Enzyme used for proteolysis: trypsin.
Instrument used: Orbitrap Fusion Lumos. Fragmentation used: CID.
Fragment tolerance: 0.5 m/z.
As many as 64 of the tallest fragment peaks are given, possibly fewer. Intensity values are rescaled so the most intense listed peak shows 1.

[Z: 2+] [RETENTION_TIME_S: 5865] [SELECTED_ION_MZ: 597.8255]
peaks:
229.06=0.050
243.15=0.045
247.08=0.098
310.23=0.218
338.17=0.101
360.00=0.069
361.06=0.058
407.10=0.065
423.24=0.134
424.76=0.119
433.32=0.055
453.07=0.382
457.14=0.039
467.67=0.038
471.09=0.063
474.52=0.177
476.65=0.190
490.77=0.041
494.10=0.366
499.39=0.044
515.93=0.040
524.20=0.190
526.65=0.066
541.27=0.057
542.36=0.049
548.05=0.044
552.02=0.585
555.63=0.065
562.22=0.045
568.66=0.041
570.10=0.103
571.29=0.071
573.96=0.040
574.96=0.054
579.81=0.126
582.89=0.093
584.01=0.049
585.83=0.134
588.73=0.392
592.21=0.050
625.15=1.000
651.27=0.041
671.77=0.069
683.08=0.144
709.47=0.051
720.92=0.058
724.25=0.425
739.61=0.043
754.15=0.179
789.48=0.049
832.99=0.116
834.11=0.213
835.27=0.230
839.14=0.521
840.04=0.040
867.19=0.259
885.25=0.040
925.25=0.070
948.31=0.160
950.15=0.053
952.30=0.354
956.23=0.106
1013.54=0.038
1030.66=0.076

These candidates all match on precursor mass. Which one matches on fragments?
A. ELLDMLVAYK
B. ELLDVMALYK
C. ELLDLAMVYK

Pick B, ELLDVMALYK.

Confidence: 99%
Ions assigned: 423.24 (y3), 494.10 (y4), 625.15 (y5), 724.25 (y6), 839.14 (y7), 952.30 (y8), 476.65 (y8(2+)), 471.09 (b4), 570.10 (b5), 885.25 (b8), 524.20 (y9-H2O(2+)), 338.17 (b3-H2O), 453.07 (b4-H2O), 683.08 (b6-H2O), 754.15 (b7-H2O), 588.73 (precursor-H2O(2+)), 840.04 (y7 iso1)